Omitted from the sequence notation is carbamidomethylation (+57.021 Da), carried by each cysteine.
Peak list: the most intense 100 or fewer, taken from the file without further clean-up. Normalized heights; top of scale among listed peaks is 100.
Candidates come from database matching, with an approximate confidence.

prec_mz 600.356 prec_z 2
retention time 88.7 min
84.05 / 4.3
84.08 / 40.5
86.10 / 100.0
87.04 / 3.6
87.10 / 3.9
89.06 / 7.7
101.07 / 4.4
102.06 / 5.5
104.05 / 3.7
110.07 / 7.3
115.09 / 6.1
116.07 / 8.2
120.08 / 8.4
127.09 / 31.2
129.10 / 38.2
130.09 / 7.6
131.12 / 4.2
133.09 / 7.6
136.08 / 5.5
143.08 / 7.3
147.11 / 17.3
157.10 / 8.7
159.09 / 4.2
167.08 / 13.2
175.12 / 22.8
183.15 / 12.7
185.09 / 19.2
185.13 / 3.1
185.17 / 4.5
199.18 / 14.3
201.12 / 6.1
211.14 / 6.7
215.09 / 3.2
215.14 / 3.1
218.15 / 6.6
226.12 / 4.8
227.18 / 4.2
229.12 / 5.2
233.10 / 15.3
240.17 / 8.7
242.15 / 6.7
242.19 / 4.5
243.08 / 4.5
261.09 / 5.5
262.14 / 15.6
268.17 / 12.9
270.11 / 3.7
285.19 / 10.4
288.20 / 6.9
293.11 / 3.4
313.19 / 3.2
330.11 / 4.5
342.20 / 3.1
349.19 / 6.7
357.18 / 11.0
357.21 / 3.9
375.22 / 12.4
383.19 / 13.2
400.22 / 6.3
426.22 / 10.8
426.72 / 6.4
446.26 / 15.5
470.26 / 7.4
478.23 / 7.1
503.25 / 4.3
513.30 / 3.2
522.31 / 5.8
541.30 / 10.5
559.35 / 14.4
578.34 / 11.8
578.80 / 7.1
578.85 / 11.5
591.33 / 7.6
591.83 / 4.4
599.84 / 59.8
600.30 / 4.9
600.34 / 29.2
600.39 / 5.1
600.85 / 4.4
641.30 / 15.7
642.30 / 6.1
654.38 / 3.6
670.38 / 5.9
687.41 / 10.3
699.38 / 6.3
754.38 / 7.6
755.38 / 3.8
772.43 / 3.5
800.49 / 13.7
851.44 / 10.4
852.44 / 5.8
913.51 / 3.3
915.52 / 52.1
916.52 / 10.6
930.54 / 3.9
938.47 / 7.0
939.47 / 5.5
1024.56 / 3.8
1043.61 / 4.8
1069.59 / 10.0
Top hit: (+43.01)-LKDLQLALDK - 80%; or LK(+43.01)DLQLALDK - 5%
From protein: Periplasmic heavy metal sensor (NITINOP_2655, A0A0S4KYV7); Location: 77-86; Observed mass: 1198.697 Da
Marked peaks (first sequence): 84.05 immonium Q-NH3, 84.08 immonium K-NH3, 86.10 immonium L/I, 87.10 immonium L/I M+1, 101.07 immonium Q, 129.10 a1, 130.09 y1-NH3, 147.11 y1, 157.10 b1, 185.13 internal LA, 201.12 internal DL-CO, 229.12 internal DL, 242.15 internal LQ, 262.14 y2, 268.17 b2-NH3, 285.19 b2, 313.19 internal QLA, 357.18 internal DLQ, 357.21 y3-H2O, 375.22 y3, 383.19 b3-NH3, 400.22 b3, 446.26 y4, 470.26 internal DLQL, 513.30 b4, 522.31 y9^2, 559.35 y5, 670.38 y6-NH3, 687.41 y6, 800.49 y7, 915.52 y8, 916.52 y8 M+1, 1043.61 y9

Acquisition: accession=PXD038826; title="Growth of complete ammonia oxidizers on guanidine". Species sampled: Candidatus Nitrospira inopinata. Digestion protease: trypsin. Mass spectrometer: Q Exactive HF. Fragmentation method: HCD.